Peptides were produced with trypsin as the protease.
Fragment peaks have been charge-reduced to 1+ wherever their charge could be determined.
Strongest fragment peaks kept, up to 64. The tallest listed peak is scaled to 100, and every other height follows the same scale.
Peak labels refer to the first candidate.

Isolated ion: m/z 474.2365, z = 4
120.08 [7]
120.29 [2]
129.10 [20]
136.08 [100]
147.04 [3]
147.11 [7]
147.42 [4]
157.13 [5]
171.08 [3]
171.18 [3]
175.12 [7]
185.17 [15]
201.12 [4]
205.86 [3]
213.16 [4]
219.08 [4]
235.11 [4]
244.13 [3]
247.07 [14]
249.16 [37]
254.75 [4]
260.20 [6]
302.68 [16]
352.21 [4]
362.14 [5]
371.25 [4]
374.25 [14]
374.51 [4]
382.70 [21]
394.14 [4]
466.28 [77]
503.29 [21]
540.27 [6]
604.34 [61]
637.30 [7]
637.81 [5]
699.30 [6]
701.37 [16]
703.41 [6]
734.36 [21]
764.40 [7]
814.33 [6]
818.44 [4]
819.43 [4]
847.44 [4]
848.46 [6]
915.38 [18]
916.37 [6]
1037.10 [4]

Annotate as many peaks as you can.
129.10 y1-H2O, 136.08 imm Y, 147.11 y1, 201.12 VT internal, 249.16 a2, 302.68 y5^2, 352.21 y6^2, 374.25 y3, 503.29 y4, 604.34 y5, 703.41 y6, 818.44 y7

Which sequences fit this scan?
YLTDKYEYDVTEARK [confident, 99%]

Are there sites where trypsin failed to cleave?
2, C-terminal to K5 and R14.

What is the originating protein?
Translation elongation factor 2 (LOC118265757, A0A9R0CZA2, Spodoptera frugiperda), residues 620 to 634; number of other genes with the same peptide: 3.

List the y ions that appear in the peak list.
y1, y3, y4, y5, y6 and y7.

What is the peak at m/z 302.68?
At m/z 302.68: y5^2, corresponding to the last 5 residues (TEARK), charge 2+.